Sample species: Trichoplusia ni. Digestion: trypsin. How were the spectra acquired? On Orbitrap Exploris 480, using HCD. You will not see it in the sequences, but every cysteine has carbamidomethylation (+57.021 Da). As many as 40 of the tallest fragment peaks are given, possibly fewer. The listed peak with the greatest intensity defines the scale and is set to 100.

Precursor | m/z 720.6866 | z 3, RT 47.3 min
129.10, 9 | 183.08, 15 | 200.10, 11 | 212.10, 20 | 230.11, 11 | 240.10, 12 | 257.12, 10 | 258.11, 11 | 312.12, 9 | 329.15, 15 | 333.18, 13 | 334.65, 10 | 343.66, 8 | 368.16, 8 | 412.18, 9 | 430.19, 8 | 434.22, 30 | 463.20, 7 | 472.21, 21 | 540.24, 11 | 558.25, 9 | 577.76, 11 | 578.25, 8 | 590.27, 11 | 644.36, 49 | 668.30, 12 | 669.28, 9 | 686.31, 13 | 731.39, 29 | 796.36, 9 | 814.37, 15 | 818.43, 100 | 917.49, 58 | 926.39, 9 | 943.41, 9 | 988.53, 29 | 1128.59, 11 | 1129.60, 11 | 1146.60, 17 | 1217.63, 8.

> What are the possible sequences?
QAETQQQEAGTAVSSPITGEK
P(correct): 0.99
Runners-up: nothing close

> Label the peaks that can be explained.
y3 333.18
y4 434.22
y6 644.36
y7 731.39
y8 818.43
y9 917.49
y10 988.53
y12 1146.60
y13 1217.63
b2 200.10
b3 329.15
b4 430.19
b5 558.25
b6 686.31
b7 814.37
b8 943.41
y1-H2O 129.10
y12-H2O 1128.59
b2-NH3 183.08
b3-NH3 312.12
b4-H2O 412.18
b5-H2O 540.24
b6-H2O 668.30
b6-NH3 669.28
b7-H2O 796.36
b8-NH3 926.39
internal TQ-H2O 212.10
internal TQ 230.11
internal QE-H2O 240.10
internal QQ 257.12
internal QE 258.11
y12-H2O isotope 1129.60

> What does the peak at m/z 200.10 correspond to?
m/z 200.10 = b2; the first 2 residues (QA), charge 1+.

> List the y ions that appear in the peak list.
y3, y4, y6, y7, y8, y9, y10, y12 and y13.